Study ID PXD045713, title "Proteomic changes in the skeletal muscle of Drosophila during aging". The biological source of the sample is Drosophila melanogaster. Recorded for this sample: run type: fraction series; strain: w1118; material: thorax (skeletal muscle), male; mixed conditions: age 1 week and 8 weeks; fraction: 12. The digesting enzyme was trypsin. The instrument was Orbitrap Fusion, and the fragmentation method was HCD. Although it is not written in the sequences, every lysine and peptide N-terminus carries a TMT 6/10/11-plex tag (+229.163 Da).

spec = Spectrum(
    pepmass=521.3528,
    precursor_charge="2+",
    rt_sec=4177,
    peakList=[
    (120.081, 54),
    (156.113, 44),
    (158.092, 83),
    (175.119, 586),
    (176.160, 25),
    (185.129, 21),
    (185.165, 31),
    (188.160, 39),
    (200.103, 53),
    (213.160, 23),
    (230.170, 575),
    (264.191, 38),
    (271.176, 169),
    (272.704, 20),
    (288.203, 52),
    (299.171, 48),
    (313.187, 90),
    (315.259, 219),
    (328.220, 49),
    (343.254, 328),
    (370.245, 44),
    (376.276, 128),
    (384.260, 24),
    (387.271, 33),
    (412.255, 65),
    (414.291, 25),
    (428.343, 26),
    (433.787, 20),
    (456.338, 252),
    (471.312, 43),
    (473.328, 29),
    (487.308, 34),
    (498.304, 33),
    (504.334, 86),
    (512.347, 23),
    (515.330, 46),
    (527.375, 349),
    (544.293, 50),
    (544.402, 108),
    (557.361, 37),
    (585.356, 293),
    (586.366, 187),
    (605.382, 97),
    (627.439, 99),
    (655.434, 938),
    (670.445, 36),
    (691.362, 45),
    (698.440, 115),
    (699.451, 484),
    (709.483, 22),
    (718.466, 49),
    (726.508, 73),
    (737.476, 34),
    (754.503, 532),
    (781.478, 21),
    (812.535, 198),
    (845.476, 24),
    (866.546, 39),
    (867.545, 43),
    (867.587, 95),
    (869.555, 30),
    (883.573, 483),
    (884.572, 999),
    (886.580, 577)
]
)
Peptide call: IIAQVIR (high, 99%)
Molecular formula: C45[13C]4H89N12[15N]O11
Bonds covered: 6 of 6
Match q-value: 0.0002
Observed mass: 1040.691 Da
Residues whose order the peaks leave open: none
Ions assigned: 158.09: y1-NH3, 175.12: y1, 185.13: internal IA, 185.17: internal VI-CO, 200.10: internal AQ, 213.16: internal VI, 230.17: cleaved tag, 271.18: y2-NH3, 288.20: y2, 299.17: internal AQV, 313.19: internal IAQ, 315.26: a1, 343.25: b1, 370.25: y3-NH3, 387.27: y3, 412.26: internal IAQV, 428.34: a2, 456.34: b2, 498.30: y4-NH3, 512.35: p-H2O^2+, 515.33: y4, 527.38: b3, 586.37: y5, 627.44: a4, 655.43: b4, 699.45: y6, 726.51: a5, 737.48: b5-NH3, 754.50: b5, 867.59: b6